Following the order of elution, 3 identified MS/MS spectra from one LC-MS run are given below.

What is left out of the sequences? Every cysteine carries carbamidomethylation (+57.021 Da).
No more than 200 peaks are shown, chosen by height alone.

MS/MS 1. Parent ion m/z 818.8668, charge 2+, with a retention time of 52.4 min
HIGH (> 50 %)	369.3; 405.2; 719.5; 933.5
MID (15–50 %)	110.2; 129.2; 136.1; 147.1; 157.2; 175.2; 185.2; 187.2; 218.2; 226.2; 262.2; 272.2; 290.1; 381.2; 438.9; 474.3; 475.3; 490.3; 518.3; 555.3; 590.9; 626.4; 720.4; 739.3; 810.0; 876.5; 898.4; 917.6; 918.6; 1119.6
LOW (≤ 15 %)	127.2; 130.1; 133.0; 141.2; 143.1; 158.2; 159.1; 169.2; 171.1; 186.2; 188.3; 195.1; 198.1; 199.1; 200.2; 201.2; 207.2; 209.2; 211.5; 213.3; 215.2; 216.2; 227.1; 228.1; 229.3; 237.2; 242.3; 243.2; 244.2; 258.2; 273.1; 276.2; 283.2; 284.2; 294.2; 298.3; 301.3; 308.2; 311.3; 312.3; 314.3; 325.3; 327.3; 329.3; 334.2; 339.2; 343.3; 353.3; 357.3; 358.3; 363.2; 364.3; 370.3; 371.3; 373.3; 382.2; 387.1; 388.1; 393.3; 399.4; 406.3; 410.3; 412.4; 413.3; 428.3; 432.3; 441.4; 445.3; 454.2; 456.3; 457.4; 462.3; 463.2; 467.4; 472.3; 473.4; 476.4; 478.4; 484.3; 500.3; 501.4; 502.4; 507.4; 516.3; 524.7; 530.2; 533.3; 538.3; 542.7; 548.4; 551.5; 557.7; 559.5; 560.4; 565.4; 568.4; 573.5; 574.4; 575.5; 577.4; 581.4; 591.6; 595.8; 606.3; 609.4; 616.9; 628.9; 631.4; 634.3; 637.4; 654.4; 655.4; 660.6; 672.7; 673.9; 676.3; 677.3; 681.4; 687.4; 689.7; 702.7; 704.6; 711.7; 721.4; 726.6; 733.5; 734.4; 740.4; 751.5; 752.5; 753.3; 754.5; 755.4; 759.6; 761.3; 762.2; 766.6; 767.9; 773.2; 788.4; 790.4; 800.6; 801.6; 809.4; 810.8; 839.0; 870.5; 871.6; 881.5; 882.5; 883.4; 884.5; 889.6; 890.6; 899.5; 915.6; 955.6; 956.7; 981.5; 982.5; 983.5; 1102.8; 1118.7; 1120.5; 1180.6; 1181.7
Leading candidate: CEDIWGHLAADGHR, high, 99%
Assignments:
imm H: 110.2
a1: 133.0
y1-H2O: 157.2
imm W: 159.1
y1: 175.2
a2: 262.2
b2-H2O: 272.2
b2: 290.1
y2-H2O: 294.2
y3: 369.3
b3-H2O: 387.1
b3: 405.2
b3 iso1: 406.3
y8++: 438.9
y4: 484.3
a4: 490.3
b4-H2O: 500.3
b4: 518.3
y5-NH3: 538.3
y5: 555.3
y10++: 560.4
y6-NH3: 609.4
y11++: 616.9
y6: 626.4
y7: 739.3
y7 iso1: 740.4
b6: 761.3
precursor-H2O++: 810.0
a7: 870.5
y8: 876.5
b7: 898.4
b7 iso1: 899.5
y9: 933.5
y10: 1119.6
y10 iso1: 1120.5

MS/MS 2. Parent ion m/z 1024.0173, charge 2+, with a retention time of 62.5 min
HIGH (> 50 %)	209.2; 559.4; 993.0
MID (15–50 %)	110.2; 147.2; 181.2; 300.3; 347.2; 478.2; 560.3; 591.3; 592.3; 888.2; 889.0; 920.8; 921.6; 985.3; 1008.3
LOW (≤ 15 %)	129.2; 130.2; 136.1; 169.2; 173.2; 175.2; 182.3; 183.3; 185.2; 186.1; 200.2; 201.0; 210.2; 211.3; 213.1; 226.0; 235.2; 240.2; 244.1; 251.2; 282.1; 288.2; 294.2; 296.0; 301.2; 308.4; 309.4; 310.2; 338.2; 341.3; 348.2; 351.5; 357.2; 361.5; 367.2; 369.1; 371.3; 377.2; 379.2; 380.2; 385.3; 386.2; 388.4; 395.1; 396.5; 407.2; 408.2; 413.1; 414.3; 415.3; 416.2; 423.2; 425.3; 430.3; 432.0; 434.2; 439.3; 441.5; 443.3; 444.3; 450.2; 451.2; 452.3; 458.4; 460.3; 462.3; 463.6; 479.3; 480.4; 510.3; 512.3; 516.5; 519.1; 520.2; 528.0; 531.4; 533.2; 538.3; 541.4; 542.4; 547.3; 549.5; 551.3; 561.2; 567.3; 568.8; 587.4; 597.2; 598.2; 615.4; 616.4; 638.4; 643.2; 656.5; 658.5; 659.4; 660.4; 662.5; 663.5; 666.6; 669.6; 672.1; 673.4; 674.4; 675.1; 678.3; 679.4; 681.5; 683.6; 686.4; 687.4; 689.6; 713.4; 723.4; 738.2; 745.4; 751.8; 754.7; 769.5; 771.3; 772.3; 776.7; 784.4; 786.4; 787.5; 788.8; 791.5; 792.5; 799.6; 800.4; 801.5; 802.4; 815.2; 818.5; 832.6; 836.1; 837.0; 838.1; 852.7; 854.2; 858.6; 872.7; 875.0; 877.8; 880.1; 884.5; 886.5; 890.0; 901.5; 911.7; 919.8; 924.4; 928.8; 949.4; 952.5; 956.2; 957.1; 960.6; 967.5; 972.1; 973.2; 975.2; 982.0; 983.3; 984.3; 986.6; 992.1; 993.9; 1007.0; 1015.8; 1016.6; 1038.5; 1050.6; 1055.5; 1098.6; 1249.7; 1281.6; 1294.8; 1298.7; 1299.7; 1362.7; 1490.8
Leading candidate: HAPATHAISLM(+15.99)DLNPDSLK, high, 99%
Assignments:
y1-H2O: 129.2
y1: 147.2
a2: 181.2
b2: 209.2
b3-H2O: 288.2
y3: 347.2
b4: 377.2
a5: 450.2
b5-H2O: 460.3
y4: 462.3
b5: 478.2
b5 iso1: 479.3
y5: 559.4
a6: 587.4
b6: 615.4
y6: 673.4
b7: 686.4
y7: 786.4
b8: 799.6
b9: 886.5
y8: 901.5

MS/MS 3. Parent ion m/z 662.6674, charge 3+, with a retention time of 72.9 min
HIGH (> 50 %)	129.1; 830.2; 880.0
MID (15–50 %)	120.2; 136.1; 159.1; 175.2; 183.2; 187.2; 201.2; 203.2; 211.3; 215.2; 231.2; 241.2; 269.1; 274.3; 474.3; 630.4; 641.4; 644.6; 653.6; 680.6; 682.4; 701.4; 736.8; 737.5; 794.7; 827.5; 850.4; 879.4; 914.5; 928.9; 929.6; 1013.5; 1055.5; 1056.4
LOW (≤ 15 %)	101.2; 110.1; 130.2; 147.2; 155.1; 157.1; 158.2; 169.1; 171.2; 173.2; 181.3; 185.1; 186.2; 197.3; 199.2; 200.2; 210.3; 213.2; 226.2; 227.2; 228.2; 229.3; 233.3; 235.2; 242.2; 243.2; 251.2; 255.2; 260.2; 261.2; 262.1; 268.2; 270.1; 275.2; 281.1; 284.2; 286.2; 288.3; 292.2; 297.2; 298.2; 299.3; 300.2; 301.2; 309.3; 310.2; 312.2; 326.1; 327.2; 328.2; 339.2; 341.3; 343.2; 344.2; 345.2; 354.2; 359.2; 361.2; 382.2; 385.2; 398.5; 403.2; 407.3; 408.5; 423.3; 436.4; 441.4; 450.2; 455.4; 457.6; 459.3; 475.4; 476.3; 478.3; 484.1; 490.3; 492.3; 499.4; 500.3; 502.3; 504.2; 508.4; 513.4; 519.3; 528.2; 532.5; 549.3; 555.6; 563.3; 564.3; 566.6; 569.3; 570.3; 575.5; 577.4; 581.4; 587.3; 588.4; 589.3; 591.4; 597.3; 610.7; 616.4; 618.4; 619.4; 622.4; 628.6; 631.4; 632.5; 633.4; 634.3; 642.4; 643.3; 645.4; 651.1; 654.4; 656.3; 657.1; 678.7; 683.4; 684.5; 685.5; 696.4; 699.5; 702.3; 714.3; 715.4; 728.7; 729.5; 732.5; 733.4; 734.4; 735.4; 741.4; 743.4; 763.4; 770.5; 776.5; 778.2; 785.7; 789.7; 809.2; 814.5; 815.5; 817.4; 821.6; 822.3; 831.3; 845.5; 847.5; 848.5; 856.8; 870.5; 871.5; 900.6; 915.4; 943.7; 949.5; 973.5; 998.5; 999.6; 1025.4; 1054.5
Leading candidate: TELPLGAYQVSGEYAM(+15.99)IK, high, 99%
Assignments:
y1-H2O: 129.1
imm Y: 136.1
y1: 147.2
b2: 231.2
y2: 260.2
b3: 344.2
y3: 407.3
b4: 441.4
y4: 478.3
y5: 641.4
y5 iso1: 642.4
b7: 682.4
b7 iso1: 683.4
y6: 770.5
y7 or b8-H2O: 827.5
b8: 845.5
y8: 914.5
y8 iso1: 915.4
b9: 973.5
y9: 1013.5

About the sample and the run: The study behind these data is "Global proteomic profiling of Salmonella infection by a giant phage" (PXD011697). Sampled organism(s): Salmonella phage SPN3US. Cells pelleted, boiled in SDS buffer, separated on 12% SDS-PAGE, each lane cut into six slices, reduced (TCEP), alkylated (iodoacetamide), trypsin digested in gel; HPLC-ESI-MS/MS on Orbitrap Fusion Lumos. Recorded for this sample: material: cells; medium: M9CA medium with glucose. The proteins were cleaved with trypsin. Which instrument? Orbitrap Fusion Lumos. Fragments were measured at unit resolution, so match them within 0.5 m/z.